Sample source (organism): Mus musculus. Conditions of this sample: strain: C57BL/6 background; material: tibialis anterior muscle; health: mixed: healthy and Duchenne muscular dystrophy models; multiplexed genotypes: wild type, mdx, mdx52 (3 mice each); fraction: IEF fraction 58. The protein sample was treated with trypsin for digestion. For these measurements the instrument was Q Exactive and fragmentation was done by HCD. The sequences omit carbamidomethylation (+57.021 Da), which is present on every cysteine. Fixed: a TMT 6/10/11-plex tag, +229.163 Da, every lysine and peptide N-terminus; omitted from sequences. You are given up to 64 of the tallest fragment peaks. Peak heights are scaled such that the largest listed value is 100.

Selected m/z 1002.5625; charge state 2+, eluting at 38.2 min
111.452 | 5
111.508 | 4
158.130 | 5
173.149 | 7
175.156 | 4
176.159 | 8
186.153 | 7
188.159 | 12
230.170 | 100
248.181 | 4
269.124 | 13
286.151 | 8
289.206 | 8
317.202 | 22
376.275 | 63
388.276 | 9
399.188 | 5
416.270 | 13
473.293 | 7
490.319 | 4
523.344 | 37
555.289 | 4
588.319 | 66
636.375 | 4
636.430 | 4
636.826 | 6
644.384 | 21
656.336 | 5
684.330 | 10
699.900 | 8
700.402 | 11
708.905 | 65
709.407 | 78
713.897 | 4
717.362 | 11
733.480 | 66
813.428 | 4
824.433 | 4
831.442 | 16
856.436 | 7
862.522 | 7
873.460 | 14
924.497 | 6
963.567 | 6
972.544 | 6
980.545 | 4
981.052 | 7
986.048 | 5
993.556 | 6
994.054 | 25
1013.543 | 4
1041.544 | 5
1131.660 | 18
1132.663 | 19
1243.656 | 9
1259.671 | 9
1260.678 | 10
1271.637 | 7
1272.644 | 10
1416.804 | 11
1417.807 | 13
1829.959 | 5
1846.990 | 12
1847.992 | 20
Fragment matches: y1+ at 376.275 | y2+ at 523.344 | y3+ at 636.430 | y4+ at 733.480 | y5+ at 862.522 | y6+ at 963.567 | y8+ at 1131.660 | y9++ at 644.384 | y10+ at 1416.804 | y10++ at 708.905 | b1+ at 317.202 | b2+ at 416.270 | b3+ at 473.293 | b4+ at 588.319 | b5+ at 717.362 | b6+ at 873.460 | b8+ at 1041.544 | b10+ at 1271.637 | y10-H2O++ at 699.900 | b6-NH3+ at 856.436 | a1+ at 289.206 | a2+ at 388.276 | precursor-H2O++ at 993.556 | precursor-NH3++ at 994.054 | int ER at 286.151 | int PATE at 399.188 | intact tag at 230.170 | y10-H2O++ M+1 at 700.402 | y10++ M+1 at 709.407 | y8+ M+1 at 1132.663 | b10+ M+1 at 1272.644 | y10+ M+1 at 1417.807
Top candidate: SVGDERPATEPLFK (99%)
Mods: only the fixed ones
Error: +0.6 ppm
Bonds covered: 12 of 13
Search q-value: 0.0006
Measured neutral mass: 2003.110 Da
Order taken from the database: P7-A8